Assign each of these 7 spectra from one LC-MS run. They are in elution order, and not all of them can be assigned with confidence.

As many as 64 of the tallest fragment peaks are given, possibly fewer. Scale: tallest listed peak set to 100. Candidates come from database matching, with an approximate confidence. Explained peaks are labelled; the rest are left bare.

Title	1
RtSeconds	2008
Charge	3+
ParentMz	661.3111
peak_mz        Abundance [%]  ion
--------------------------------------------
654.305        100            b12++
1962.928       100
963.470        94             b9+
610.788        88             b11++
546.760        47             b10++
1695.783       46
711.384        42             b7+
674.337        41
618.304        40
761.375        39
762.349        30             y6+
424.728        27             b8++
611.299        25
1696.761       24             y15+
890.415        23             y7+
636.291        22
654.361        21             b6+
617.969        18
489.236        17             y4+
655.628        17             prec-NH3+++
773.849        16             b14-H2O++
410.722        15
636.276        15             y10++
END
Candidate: ERPVATGHDEQSWAQN[Deamidated]R (medium, 75%) or ERPVATGHDEQSWAQ[Deamidated]NR (very low, 20%)

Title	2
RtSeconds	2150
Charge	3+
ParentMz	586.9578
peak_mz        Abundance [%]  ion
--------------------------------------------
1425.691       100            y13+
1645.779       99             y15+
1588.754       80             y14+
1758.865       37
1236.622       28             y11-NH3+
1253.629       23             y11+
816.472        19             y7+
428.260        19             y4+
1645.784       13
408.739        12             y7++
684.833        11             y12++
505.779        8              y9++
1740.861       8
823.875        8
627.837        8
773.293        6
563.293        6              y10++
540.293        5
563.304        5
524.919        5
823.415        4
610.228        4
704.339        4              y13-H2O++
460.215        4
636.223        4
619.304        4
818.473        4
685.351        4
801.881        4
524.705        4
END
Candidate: IGYGDQN[Deamidated]GHPYKPVGR (high, 98%)
Modifications: deamidation on N7
Bond coverage: 9 of 15

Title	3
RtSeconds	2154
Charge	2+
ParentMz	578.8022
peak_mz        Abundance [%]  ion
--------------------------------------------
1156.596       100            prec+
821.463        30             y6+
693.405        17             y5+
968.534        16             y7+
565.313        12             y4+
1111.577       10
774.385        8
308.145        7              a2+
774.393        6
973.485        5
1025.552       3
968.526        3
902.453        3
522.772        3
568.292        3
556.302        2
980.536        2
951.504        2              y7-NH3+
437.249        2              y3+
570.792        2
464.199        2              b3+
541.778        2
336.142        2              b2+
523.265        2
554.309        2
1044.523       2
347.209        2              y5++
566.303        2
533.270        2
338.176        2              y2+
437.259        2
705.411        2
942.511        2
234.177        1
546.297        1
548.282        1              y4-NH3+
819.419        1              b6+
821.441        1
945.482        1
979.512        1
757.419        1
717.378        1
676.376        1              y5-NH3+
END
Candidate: [Carbamidomethyl]-MFQKQVYR (low, 60%) or M[Carbamidomethyl]FQKQVYR (very low, 15%) or something else (very low, 25%)

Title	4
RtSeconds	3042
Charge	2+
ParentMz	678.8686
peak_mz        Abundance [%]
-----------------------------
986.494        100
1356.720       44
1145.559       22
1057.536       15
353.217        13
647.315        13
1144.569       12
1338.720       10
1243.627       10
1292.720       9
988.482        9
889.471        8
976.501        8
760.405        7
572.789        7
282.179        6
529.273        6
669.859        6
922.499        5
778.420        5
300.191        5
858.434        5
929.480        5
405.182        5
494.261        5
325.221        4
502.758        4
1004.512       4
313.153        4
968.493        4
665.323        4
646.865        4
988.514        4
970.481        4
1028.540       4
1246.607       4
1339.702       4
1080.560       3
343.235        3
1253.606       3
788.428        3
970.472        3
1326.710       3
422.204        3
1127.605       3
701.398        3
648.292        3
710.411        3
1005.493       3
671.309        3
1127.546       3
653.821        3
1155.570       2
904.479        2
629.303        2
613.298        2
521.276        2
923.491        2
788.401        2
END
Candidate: none found

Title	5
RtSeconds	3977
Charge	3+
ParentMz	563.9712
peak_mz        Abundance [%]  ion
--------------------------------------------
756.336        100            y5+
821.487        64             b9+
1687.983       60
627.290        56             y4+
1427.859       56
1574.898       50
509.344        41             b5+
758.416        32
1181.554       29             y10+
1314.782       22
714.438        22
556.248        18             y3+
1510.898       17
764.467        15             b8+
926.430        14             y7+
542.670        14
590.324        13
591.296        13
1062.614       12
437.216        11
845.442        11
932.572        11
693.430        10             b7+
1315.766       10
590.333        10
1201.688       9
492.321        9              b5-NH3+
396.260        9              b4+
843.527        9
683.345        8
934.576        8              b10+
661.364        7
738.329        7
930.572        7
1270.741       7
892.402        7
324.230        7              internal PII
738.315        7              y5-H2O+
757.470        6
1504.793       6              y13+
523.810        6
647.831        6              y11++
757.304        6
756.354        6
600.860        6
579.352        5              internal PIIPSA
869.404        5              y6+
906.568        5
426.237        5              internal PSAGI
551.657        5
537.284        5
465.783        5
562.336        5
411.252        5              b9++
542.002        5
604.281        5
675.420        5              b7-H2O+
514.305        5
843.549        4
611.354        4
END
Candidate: GKPIIPSAGIEAW[Dioxidation]YR (fairly high, 85%) or something else (very low, 15%)
Modifications: dioxidation on W13
Bond coverage: 9 of 14

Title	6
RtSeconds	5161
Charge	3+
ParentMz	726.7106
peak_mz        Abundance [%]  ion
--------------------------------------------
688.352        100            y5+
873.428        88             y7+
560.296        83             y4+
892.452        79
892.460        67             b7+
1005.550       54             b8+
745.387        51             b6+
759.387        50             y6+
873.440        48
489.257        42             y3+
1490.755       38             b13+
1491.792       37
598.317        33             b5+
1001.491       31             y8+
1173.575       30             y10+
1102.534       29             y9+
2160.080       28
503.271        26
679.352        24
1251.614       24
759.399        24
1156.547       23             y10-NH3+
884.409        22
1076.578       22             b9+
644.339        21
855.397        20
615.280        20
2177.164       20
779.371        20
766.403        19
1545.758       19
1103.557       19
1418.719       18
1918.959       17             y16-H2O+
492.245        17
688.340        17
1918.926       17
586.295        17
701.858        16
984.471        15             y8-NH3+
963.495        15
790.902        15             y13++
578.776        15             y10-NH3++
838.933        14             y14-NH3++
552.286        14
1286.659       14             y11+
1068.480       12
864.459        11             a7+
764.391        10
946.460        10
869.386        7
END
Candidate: IQN[Deamidated]QLFFIATQNAQAWQR (medium, 65%) or IQ[Deamidated]NQLFFIATQNAQAWQR (very low, 15%) or IQNQ[Deamidated]LFFIATQNAQAWQR (very low, 15%)

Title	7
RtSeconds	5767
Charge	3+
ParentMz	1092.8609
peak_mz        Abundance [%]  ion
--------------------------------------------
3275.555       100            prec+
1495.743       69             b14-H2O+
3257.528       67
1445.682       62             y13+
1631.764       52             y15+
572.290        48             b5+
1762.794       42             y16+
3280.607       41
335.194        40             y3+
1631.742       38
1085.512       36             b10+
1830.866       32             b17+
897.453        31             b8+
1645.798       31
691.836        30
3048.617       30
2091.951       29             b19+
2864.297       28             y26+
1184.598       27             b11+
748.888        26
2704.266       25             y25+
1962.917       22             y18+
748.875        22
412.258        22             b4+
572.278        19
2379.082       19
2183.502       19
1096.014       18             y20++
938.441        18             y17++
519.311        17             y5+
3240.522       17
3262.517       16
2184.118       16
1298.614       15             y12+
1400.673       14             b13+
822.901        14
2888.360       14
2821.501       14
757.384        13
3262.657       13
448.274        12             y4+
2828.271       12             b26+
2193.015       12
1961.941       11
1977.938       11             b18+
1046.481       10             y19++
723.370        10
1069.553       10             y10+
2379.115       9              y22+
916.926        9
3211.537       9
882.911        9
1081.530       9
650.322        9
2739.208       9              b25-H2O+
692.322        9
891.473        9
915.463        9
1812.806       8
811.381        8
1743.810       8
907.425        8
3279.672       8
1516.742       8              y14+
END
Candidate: INAIC[Carbamidomethyl]PDLSTVESIMN[Deamidated]AFNDNTSTFAITSK at M+1 (fairly high, 90%)
Modifications: carbamidomethylation on C5 and deamidation on N16
Bond coverage: 17 of 29

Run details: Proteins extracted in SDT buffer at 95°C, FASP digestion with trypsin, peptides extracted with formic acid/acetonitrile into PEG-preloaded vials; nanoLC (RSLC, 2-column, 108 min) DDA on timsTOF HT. The proteins had been digested by trypsin. The mass spectrometer used for acquisition was timsTOF HT.